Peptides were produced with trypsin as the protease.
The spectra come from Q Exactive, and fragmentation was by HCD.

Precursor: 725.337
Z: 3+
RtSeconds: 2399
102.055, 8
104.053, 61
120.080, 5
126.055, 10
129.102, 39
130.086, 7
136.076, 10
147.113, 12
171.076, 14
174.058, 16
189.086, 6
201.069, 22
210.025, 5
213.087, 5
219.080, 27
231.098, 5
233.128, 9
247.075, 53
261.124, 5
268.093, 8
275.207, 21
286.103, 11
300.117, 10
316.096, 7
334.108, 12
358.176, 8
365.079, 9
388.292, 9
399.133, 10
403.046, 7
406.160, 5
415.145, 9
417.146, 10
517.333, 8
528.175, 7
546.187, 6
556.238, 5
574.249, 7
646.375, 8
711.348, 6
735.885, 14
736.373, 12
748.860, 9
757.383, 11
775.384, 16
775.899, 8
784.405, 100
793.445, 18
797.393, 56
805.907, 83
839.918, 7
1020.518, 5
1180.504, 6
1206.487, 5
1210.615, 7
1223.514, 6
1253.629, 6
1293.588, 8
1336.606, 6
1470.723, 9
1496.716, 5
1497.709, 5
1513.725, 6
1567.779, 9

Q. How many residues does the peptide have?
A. Its length is 18 residues.

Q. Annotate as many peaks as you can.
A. y1 (147.113) | y2 (275.207) | y3 (388.292) | y4 (517.333) | y5 (646.375) | y6 (793.445) | y10 (1253.629) | y12++ (757.383) | y13++ (805.907) | b2 (247.075) | b3 (334.108) | y1-H2O (129.102) | y1-NH3 (130.086) | y12-NH3 (1496.716) | y12-NH3++ (748.860) | y13-NH3++ (797.393) | b3-H2O (316.096) | b4-H2O (417.146) | b5-H2O (546.187) | a2 (219.080) | int. ST-H2O (171.076) | int. ST (189.086) | int. TE-H2O (213.087) | int. TE (231.098) | int. PY-CO (233.128) | int. PY (261.124) | int. PPY (358.176) | int. FEE (406.160) | int. PPYSE (574.249) | immonium E (102.055) | immonium M (104.053) | immonium F (120.080) | immonium Y (136.076) | y12-NH3 isotope (1497.709)

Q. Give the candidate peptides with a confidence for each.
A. MDSTEPPYSESR[+0.9840]FEEIKK
Chance of being right: 85%
Also possible: something else - 15%

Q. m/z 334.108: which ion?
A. The ion observed at m/z 334.108 is b3. It represents the first 3 residues (MDS), charge 1+.

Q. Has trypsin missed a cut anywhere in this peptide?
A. 1, after K17.